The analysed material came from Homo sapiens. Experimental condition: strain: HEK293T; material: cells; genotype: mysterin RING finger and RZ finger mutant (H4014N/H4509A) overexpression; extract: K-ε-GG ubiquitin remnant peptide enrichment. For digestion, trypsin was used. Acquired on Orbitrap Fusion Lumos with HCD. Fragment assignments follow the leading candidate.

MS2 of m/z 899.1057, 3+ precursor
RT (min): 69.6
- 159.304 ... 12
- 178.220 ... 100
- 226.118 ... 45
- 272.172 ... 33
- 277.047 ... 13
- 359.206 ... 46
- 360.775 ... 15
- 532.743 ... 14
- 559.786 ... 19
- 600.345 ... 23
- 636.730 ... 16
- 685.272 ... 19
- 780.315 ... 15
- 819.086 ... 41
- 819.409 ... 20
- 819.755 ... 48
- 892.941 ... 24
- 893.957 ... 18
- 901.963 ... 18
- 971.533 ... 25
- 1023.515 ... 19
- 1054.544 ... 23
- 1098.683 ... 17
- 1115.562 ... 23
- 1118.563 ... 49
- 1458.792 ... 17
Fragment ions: y2 at 272.17, y3 at 359.21, y5 at 600.35, y7 at 971.53, y8 at 1118.56, y8++ at 559.79, y11 at 1458.79, y14++ at 901.96, y18++ at 1115.56, y20+++ at 819.09, b7 at 780.32, y14-H2O++ at 892.94, PQ internal at 226.12
Sequence: (pyro)-QEPQGQEIQSENLIM(ox)EK(gg)QLSPR, 0.90
Modified residues: cyclisation to pyroglutamate on the N-terminus, oxidation on M15 and a diglycine remnant of ubiquitin on K17
Molecular formula: C112H183N33O42S
Calculated monoisotopic mass: 2694.2919 Da
Error: +1.2 ppm
Explained intensity: 53%
Bond coverage: 10 of 21
Residues the ladder does not order: Q1-E2, P3-Q4, G5-E7, Q9-E11, N12-I14, E16-K17, Q18-L19, P21-R22